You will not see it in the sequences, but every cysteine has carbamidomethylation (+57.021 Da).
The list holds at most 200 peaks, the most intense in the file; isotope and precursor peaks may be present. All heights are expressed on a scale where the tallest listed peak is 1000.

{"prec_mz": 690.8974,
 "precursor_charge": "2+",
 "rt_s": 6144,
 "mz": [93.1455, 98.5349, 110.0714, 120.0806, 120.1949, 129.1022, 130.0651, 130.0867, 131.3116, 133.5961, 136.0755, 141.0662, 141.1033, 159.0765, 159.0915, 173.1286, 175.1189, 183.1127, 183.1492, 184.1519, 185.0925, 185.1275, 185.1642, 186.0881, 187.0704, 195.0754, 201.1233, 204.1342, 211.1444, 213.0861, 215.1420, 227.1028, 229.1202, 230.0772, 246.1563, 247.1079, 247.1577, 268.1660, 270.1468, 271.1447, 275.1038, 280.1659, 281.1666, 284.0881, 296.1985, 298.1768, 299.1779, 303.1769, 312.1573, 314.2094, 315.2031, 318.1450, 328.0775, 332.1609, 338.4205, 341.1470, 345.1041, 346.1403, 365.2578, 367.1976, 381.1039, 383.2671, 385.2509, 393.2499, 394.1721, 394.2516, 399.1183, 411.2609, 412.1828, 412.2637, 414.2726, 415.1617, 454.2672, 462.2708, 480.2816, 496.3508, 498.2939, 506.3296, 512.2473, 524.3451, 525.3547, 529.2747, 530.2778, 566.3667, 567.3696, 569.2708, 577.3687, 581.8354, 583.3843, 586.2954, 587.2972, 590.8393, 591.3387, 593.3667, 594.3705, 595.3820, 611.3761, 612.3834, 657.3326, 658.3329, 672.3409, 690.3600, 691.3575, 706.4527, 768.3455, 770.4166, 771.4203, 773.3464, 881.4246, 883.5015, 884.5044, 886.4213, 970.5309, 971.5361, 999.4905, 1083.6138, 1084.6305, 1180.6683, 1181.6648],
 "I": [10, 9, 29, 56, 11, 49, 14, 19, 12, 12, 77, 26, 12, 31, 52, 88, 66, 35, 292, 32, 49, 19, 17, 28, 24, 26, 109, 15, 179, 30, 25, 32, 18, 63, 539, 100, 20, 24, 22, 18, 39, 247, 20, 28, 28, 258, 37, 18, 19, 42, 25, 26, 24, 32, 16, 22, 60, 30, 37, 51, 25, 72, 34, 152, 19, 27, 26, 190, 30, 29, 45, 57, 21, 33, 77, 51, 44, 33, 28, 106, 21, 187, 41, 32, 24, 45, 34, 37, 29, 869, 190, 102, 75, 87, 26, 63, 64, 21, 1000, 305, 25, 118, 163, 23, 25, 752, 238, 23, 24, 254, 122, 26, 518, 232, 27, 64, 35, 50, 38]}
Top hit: LSPLSLLAGPADAR [secure, 99%]
Intensity explained: 79%; Bonds covered: 10 of 13; Species: Homo sapiens; Neutral mass: 1379.780 Da
Peaks accounted for: internal AD-CO = 159.0765, a2 = 173.1286, y1 = 175.1189, b2-H2O = 183.1127, internal PL-CO = 183.1492, internal PL-CO isotope = 184.1519, internal SP = 185.0925, internal LA = 185.1275, internal AD = 187.0704, b2 = 201.1233, internal PL = 211.1444, y2 = 246.1563, y2 isotope = 247.1577, b3-H2O = 280.1659, b3-H2O isotope = 281.1666, internal LSL-H2O = 296.1985, b3 = 298.1768, b3 isotope = 299.1779, internal LSL = 314.2094, internal GPAD = 341.1470, a4 = 383.2671, b4-H2O = 393.2499, b4-H2O isotope = 394.2516, b4 = 411.2609, b4 isotope = 412.2637, b5-H2O = 480.2816, b5 = 498.2939, y5-NH3 = 512.2473, internal PLSLL = 524.3451, y5 = 529.2747, y5 isotope = 530.2778, y6-NH3 = 569.2708, y12-H2O++ = 581.8354, a6 = 583.3843, y6 = 586.2954, y6 isotope = 587.2972, y12++ = 590.8393, y12++ isotope = 591.3387, b6-H2O = 593.3667, b6-H2O isotope = 594.3705, internal PLSLLA = 595.3820, b6 = 611.3761, b6 isotope = 612.3834, y7 = 657.3326, y7 isotope = 658.3329, b7-H2O = 706.4527, y8 = 770.4166, y8 isotope = 771.4203, y9 = 883.5015, y9 isotope = 884.5044, y10 = 970.5309, y10 isotope = 971.5361, y11 = 1083.6138, y12 = 1180.6683, y12 isotope = 1181.6648

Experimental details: Material from Homo sapiens was analysed. Sample conditions: strain: HCCLM3; material: cells; treatment: ionizing irradiation; extract: CRTC2 pull-down, tryptic digest. Protease for the digest: trypsin. MS instrument: Orbitrap Eclipse | fragmentation: HCD.